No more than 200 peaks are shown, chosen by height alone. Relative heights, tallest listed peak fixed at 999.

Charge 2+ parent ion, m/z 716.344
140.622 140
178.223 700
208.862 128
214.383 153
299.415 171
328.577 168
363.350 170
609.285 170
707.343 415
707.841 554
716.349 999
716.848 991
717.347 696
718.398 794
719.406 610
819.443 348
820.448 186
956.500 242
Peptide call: VDTC[+57.0215]HTPFGK[+114.0429]R [strong, 90%]
PTMs: carbamidomethylation on C4 and a diglycine remnant of ubiquitin on K10
Theoretical neutral mass: 1430.6725 Da
Explained intensity: 43%
Bond coverage: 4 of 10
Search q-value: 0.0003
Protein match: DNA mismatch repair protein Msh6 (MSH6, P52701)
Neutral mass: 1430.673 Da
Peak assignments:
* 609.285 = y9 2+
* 707.343 = prec-H2O 2+
* 707.841 = prec-NH3 2+
* 718.398 = y5
* 719.406 = y5 13C
* 819.443 = y6
* 820.448 = y6 13C
* 956.500 = y7

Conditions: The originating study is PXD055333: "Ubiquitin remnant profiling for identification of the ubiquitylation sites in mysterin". Organism of origin: Homo sapiens. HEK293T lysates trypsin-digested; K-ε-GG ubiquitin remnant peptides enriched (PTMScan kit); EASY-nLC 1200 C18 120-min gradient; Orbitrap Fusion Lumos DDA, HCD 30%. The sample: strain: HEK293T; material: cells; genotype: mysterin RING finger mutant (H4014N) overexpression; extract: K-ε-GG ubiquitin remnant peptide enrichment. The protein sample was treated with trypsin for digestion. Instrument: Orbitrap Fusion Lumos (fragmentation by HCD).